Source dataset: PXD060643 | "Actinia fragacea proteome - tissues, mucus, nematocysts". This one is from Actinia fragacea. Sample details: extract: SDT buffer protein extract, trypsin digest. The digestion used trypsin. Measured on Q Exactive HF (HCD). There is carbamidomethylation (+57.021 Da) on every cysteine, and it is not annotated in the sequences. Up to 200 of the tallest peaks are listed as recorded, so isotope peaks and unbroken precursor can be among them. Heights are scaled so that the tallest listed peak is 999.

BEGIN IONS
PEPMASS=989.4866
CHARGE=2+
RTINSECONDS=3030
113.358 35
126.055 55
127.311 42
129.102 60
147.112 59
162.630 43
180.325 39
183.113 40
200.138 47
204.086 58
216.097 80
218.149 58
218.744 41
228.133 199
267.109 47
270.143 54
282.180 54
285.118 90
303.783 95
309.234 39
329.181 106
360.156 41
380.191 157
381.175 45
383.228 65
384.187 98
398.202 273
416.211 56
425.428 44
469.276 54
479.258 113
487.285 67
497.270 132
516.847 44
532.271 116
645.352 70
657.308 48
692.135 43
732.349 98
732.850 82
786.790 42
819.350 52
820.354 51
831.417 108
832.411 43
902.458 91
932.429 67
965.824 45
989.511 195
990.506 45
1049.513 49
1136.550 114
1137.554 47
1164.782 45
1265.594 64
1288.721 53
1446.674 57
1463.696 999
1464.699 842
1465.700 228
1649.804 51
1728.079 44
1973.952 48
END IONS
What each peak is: 147.112 y1, 218.149 y2, 532.271 y5, 645.352 y6, 831.417 y8, 902.458 y9, 1049.513 y10, 1136.550 y11, 1265.594 y12, 1463.696 y14, 732.349 y14++, 1649.804 y16, 228.133 b2, 329.181 b3, 416.211 b4, 129.102 y1-H2O, 1446.674 y14-NH3, 398.202 b4-H2O, 497.270 b5-H2O, 200.138 a2, 216.097 int(NT), 732.850 y14++ iso1, 1137.554 y11 iso1, 1464.699 y14 iso1, 1465.700 y14 iso2
Rank 1: LNTSVPTESFAGEINGE[Methyl]AK (probable, 85%)
Modifications: methylation on E17
Molecular formula: C85H136N22O32
Calculated mass: 1976.9691 Da
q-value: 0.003
Precursor neutral mass: 1976.959 Da
Order not fixed by the main ion series: L1-N2, P6-T7, G12-E13, N15-E17